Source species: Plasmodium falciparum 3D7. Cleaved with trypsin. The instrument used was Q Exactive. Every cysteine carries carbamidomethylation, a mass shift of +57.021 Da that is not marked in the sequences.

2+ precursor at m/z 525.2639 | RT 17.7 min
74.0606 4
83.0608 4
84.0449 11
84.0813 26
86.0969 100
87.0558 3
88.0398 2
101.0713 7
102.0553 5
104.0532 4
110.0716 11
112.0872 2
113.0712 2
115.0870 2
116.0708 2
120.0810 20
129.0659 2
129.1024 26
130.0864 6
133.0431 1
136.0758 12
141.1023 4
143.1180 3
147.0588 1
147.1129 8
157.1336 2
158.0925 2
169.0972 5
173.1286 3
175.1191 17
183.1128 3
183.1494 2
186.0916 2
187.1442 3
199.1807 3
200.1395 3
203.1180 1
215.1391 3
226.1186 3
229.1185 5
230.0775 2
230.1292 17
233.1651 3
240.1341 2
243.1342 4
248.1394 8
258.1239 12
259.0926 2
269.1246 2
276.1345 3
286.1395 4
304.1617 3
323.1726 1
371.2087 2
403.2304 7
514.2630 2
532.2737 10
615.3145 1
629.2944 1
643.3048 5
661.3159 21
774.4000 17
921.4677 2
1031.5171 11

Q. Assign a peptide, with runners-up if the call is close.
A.
#1 QFIEEVER, probability 99%

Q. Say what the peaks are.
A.
ion	m/z
immonium E-H2O	84.0449
immonium L/I	86.0969
a1	101.0713
immonium E	102.0553
immonium R-NH3	112.0872
immonium F	120.0810
y1-NH3	158.0925
y1	175.1191
internal IE-CO	215.1391
internal EV	229.1185
internal IE	243.1342
a2	248.1394
b2-H2O	258.1239
internal EE	259.0926
b2	276.1345
y2	304.1617
b3-H2O	371.2087
y3	403.2304
y4-H2O	514.2630
y4	532.2737
b5-H2O	629.2944
y5-H2O	643.3048
y5	661.3159
y6	774.4000
y7	921.4677

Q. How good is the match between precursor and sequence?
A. The calculated value is m/z 525.2667, and the resulting error is -5.4 ppm.